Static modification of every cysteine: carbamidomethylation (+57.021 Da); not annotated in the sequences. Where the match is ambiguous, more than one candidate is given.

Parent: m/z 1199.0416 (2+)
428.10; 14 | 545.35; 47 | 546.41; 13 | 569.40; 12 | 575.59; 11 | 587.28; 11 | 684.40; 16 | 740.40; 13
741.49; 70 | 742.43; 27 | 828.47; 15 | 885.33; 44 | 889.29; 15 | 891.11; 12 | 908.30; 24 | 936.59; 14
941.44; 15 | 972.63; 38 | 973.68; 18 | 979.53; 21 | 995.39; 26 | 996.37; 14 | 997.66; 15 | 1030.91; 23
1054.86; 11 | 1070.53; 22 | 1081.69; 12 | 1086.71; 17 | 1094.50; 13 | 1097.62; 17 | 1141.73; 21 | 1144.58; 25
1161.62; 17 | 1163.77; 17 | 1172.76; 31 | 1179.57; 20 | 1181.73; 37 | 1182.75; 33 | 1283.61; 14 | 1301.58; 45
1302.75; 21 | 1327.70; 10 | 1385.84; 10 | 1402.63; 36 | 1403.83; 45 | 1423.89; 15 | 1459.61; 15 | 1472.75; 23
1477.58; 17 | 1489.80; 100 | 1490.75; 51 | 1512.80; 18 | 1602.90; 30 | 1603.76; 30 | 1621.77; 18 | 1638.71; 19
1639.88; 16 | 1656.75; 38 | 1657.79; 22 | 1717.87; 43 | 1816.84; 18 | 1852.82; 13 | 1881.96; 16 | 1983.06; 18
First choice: GEAMQYDLSTTGGNSGSPVFNEK[Label:13C(6)15N(2)]
Conf.: secure, 99%
Elemental formula: C94[13C]6H153N25[15N]2O39S
Calculated mass: 2396.0682 Da
Precursor mass error: +0.2 ppm
Share of listed intensity explained: 60%
Cleavages seen: 12 of 22
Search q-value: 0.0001
Residues whose order the peaks leave open: G1-A3, M4-Y6, T11-G13, P18-V19, F20-K23
Interpreted peaks: 545.35 y4, 546.41 y4+i, 741.49 y6, 742.43 y6+i, 828.47 y7, 885.33 y8, 908.30 b8, 972.63 y9, 973.68 y9+i, 995.39 b9, 996.37 b9+i, 1070.53 y20(2+), 1086.71 y10, 1179.57 b11-18, 1283.61 y13-18 or a13, 1301.58 y13, 1302.75 y13+i, 1402.63 y14, 1472.75 y15-17, 1489.80 y15, 1490.75 y15+i, 1512.80 b15, 1602.90 y16, 1603.76 y16+i, 1638.71 b17-18, 1639.88 b17-18+i, 1656.75 b17, 1657.79 b17+i, 1717.87 y17, 1852.82 b19

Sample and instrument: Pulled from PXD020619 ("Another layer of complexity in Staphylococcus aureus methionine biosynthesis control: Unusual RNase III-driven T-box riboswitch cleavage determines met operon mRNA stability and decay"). Species sampled: Staphylococcus aureus subsp. aureus str. Newman. The sample: strain: Newman; material: cells; medium: chemically defined medium without methionine; treatment: methionine addition after methionine deprivation; dose: 10 mM methionine. The sample was digested using trypsin. Fragment masses are of low resolution, good to about 0.5 m/z.